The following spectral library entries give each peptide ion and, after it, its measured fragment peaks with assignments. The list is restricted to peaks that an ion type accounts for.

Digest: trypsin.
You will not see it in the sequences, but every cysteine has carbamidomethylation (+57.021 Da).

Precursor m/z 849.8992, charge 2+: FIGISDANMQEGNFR
[
120.081 62 imm. F
143.118 26 int IG-CO
171.113 4 int IG
175.119 9 y1
233.165 100 a2
258.144 5 int GIS
261.160 43 b2
318.180 75 b3
493.248 19 y4
622.295 21 y5
750.351 20 y6
881.398 20 y7
995.442 31 y8
1066.470 33 y9
1181.495 23 y10
1268.528 74 y11
1438.624 33 y13
1439.636 46 y13 iso1
]
ID confidence: 99%

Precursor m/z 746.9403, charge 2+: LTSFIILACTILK
[
86.098 35 imm. L/I
215.136 42 b2
431.221 56 b4-H2O
449.229 49 b4
474.321 28 y4
562.318 42 b5
634.367 42 y5
705.406 84 y6
800.467 21 y7-H2O
818.478 63 y7
931.550 100 y8
1191.724 21 y10
]
ID confidence: 99%

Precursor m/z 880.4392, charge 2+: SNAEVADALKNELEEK
[
129.102 23 y1-H2O
130.086 12 y1-NH3
147.113 27 y1
185.056 8 b2-NH3
186.088 9 int NA
201.087 25 int AE
202.082 96 b2
256.092 8 b3-NH3
258.109 7 int ADA
258.145 34 y2-H2O
273.119 79 b3
276.155 40 y2
286.139 4 int VAD
300.156 19 int AEV
315.129 10 int NAE
357.177 4 int NEL
371.192 8 int AEVA
374.166 22 a4
384.152 11 b4-H2O
385.135 29 b4-NH3
387.188 22 y3-H2O
402.162 73 b4
405.198 15 y3
473.237 7 a5
483.218 11 b5-H2O
484.205 12 b5-NH3
486.220 9 int NELE
501.230 25 b5
518.281 18 y4
572.273 7 b6
630.327 6 y11++
647.325 8 y5
679.861 6 y12++
687.293 6 b7
743.358 11 y6-H2O
758.333 10 b8
761.368 40 y6
872.431 9 y7-NH3
889.463 42 y7
1002.543 24 y8
1073.586 42 y9
1113.548 9 b11
1170.600 8 y10-H2O
1188.613 53 y10
1241.647 8 y11-H2O
1259.650 100 y11
1355.682 7 b13
1358.721 41 y12
1484.726 6 b14
1487.768 14 y13
1558.794 7 y14
1613.762 7 b15
]
ID confidence: 99%

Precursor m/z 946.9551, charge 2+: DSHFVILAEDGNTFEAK
[
130.086 5 y1-NH3
147.113 14 y1
200.139 6 y2-H2O
216.098 34 int NT
218.150 18 y2
225.098 5 int SH
257.139 3 int HF-CO
285.135 11 int HF
322.114 36 b3-H2O
329.182 4 y3-H2O
340.125 100 b3
347.193 5 y3
372.165 5 int SHF
459.200 23 a4
469.180 8 b4-H2O
471.235 5 int SHFV
487.193 93 b4
494.260 12 y4
558.263 13 a5
568.249 3 b5-H2O
586.262 80 b5
595.308 9 y5
671.355 3 a6
699.347 46 b6
766.374 25 y7
881.396 18 y8
883.469 5 b8
992.433 4 y9-H2O
1010.446 17 y9
1081.472 45 y10
1177.538 4 y11-NH3
1194.563 42 y11
1307.654 44 y12
1406.716 33 y13
1553.768 16 y14
]
ID confidence: 99%

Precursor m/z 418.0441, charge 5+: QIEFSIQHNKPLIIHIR
[
173.129 60 int SI-CO
175.119 34 y1
183.149 34 int PL-CO
199.180 13 int LI-CO
201.123 10 int SI
207.112 4 int FS-CO
211.144 25 int PL
214.154 18 a2
223.155 4 int IH-CO
224.139 27 b2-H2O
225.123 20 b2-NH3
227.176 5 int LI
235.106 4 int FS
242.150 12 b2
243.146 9 int NK
251.150 15 int IH
252.109 18 int HN
266.124 8 int QH
288.203 38 y2
324.228 11 int PLI
353.182 41 b3-H2O
364.235 5 int IIH
371.193 4 b3
380.204 9 int HNK
408.234 5 y3-NH3
425.261 91 y3
500.251 13 b4-H2O
521.325 4 y4-NH3
538.346 100 y4
587.282 24 b5-H2O
651.430 62 y5
764.514 25 y6
861.566 57 y7
989.662 4 y8
]
ID confidence: 99%